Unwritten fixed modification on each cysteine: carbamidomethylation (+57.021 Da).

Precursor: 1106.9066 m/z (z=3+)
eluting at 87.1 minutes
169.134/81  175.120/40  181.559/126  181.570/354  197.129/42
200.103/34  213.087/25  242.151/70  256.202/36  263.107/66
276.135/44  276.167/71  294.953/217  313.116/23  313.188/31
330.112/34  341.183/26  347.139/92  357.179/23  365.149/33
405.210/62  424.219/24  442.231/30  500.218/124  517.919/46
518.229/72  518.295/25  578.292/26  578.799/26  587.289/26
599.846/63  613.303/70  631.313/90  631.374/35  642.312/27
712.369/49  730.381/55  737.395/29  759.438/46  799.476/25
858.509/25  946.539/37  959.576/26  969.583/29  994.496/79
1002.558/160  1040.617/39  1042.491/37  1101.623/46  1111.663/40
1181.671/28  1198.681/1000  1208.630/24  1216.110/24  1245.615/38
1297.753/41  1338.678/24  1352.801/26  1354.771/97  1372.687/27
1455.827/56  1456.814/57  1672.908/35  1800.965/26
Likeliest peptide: EM[Oxidation]AK[Acetyl]IVNDTIAQFQSETGVPVGSVQLIETR
How sure: 0.99
Mods: oxidation on M2 and acetylation on K4 | Calculated mass: 3317.6813 Da | Precursor error: +5.0 ppm | Matched intensity: 63% | Bonds covered: 18 of 29 | Species: Saccharomyces cerevisiae
Assignments: 169.134 int VP-CO, 175.120 y1, 197.129 int VP, 200.103 int AQ, 213.087 b2-CH4SO, 242.151 int AK[Acetyl], 276.135 int QF, 276.167 y2, 313.188 int IAQ, 330.112 b3-H2O, 341.183 int PVGS, 357.179 b6-NH3^2, 405.210 y3, 442.231 int IVND, 500.218 b4-H2O, 518.229 b4, 518.295 y4, 578.292 b10-H2O^2, 578.799 b10-H2O^2 13C, 587.289 b10^2, 599.846 y11^2, 613.303 b5-H2O, 631.313 b5, 631.374 y5, 712.369 b6-H2O, 730.381 b6, 759.438 y6, 858.509 y7, 1002.558 y9, 1042.491 b9-H2O, 1101.623 y10, 1198.681 y11, 1297.753 y12, 1354.771 y13, 1372.687 b12, 1455.827 y14

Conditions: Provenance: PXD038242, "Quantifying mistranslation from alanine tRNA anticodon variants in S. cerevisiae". Organism of origin: Saccharomyces cerevisiae. Sample details: material: cells; medium: medium lacking leucine and uracil. Enzyme: trypsin. Instrument = Orbitrap Eclipse; fragmentation = HCD.